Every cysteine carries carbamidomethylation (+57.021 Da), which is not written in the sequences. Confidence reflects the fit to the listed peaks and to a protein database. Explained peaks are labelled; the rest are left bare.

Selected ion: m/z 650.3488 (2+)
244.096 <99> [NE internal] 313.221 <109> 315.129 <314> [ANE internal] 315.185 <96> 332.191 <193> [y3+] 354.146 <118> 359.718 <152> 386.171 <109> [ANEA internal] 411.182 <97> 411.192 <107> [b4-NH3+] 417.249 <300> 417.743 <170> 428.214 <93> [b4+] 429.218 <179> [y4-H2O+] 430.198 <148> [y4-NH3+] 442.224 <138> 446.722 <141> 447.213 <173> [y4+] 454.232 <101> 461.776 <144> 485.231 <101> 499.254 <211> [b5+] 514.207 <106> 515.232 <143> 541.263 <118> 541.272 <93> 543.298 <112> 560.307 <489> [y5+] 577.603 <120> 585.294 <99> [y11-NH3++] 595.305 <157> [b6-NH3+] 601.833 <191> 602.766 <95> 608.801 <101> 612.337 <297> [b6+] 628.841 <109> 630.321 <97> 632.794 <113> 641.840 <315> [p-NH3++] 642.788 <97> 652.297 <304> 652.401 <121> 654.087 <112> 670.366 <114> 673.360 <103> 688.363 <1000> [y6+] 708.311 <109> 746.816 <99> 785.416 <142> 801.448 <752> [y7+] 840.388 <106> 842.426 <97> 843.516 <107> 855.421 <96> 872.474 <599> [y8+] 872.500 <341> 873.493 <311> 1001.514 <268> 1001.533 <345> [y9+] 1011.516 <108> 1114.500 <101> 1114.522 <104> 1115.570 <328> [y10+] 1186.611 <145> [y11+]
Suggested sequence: LANEAIQLDQGK 99%
Monoisotopic mass: 1298.6830 Da | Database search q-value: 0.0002 | Residues the ladder does not order: Q10-K12

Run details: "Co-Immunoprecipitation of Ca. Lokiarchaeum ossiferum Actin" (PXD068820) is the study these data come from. Sampled organism(s): Candidatus Lokiarchaeum ossiferum. The sample: material: formaldehyde-crosslinked cell lysate; treatment: anti-Lokiactin antibody pull-down; extract: immunoprecipitation, on-bead digest. Protein digestion was performed with trypsin. Spectrometer: timsTOF HT.